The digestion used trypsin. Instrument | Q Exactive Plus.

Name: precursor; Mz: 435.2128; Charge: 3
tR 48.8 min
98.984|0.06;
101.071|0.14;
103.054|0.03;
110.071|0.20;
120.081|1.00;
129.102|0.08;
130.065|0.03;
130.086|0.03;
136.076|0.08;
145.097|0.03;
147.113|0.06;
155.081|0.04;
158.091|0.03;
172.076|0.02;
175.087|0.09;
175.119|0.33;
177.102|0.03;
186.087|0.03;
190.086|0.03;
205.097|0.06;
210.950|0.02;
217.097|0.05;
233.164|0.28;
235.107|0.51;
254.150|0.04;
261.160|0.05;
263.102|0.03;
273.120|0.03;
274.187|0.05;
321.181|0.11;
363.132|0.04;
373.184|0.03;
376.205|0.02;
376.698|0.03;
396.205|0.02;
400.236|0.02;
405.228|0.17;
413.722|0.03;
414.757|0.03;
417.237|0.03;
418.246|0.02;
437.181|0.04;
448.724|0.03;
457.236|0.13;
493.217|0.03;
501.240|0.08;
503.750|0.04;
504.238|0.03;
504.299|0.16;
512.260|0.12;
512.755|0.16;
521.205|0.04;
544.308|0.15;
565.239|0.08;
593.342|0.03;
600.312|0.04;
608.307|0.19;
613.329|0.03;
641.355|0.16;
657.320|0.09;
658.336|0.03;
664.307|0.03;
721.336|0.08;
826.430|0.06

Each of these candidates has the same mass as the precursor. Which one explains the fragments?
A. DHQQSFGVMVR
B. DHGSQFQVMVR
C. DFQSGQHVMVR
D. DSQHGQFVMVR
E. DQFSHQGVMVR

It's C: DFQSGQHVMVR. Matching the b and y ions to the spectrum gives 4 for A, 5 for B, 10 for C, 5 for D and 7 for E.

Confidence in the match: 99%
Fragment annotation: Q immonium (101.07), H immonium (110.07), F immonium (120.08), y1-17 (158.09), y1 (175.12), int(GQ) (186.09), a2 (235.11), b2 (263.10), int(QSG) (273.12), y2 (274.19), y5^2 (321.18), y6-17^2 (376.70), y3 (405.23), y7^2 (413.72), y8-17^2 (448.72), y8^2 (457.24), y4 (504.30), y9-18^2 (512.26), y9-17^2 (512.76), y5 (641.36), y7 (826.43)